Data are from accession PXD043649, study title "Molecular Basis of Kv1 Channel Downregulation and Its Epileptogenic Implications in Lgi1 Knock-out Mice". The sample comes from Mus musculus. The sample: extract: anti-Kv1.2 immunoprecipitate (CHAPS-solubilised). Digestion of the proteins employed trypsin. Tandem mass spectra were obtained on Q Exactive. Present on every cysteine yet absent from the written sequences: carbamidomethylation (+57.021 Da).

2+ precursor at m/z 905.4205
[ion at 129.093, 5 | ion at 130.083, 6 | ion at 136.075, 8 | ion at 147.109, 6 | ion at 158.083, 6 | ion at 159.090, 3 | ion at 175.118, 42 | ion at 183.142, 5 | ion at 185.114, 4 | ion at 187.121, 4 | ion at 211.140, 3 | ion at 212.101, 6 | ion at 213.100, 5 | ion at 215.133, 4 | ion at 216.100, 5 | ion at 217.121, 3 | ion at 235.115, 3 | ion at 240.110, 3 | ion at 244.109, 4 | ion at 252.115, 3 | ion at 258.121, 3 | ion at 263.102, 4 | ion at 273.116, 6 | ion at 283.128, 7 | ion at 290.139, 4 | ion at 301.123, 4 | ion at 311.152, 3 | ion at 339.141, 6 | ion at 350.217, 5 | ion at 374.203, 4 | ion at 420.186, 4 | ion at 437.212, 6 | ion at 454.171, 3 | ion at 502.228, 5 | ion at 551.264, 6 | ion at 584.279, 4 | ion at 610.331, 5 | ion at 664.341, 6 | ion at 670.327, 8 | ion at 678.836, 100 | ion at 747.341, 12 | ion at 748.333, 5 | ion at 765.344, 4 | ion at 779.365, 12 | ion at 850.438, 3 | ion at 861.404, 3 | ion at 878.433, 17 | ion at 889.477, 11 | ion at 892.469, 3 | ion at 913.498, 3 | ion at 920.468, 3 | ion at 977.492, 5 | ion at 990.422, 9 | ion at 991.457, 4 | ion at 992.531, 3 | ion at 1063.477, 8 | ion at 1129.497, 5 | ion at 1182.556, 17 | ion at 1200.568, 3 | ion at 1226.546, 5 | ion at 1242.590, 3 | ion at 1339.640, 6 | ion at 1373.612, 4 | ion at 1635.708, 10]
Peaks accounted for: Imm-Y 136.075; y1 175.118; internal-FD 263.102; y2-NH3 273.116; y3-NH3 420.186; y3 437.212; y4 584.279; internal-PLRNE 610.331; y10-NH3^2 670.327; y10^2 678.836; y5 747.341; y7 990.422; b8 1063.477; y8-NH3 1129.497; b9 1226.546; y9-NH3 1242.590; y10-NH3 1339.640; b10 1373.612; b12 1635.708
Interpretation: [Formyl]-YFDPLRNEYFFDR - good, 85%
Chemical formula: C86H112N20O24
Mass error: +5.9 ppm
Bonds covered: 6 of 12
Observed mass: 1808.826 Da
Stretches of unproven order: Y1-D3, P4-R6, N7-E8, F11-D12